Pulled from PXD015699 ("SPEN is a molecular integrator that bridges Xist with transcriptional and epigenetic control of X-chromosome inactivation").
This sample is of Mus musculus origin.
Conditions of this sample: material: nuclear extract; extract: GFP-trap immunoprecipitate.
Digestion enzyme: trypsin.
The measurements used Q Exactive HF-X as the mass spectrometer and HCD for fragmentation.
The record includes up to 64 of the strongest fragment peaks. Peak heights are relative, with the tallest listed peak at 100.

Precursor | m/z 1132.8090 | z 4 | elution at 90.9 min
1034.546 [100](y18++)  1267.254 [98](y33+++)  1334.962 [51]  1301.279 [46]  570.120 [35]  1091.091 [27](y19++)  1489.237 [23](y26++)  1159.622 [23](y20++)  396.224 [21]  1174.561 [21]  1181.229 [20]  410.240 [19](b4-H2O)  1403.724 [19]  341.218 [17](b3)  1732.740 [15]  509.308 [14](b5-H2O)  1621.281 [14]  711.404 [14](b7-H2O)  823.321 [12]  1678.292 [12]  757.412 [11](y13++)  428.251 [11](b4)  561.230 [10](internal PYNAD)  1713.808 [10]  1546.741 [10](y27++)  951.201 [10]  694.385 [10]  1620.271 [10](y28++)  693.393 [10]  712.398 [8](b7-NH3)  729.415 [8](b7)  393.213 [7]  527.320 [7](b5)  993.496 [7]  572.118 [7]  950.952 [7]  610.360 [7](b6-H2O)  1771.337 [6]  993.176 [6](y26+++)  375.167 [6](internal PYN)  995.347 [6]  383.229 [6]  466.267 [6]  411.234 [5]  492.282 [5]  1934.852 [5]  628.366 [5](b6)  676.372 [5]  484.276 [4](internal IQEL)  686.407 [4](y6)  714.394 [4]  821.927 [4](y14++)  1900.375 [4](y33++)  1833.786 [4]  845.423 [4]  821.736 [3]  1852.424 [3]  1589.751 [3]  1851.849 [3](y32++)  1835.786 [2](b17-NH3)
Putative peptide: LNLSVTTPYNADFDGDEMNLHLPQSLETRAEIQELAMVPR, 0.90
Elemental formula: C196H311N53O66S2
Theoretical neutral mass: 4527.2050 Da
Share of listed intensity explained: 53%
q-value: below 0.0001
Source protein: DNA-directed RNA polymerase II subunit RPB1 (Polr2a, P08775)
Taxon: Mus musculus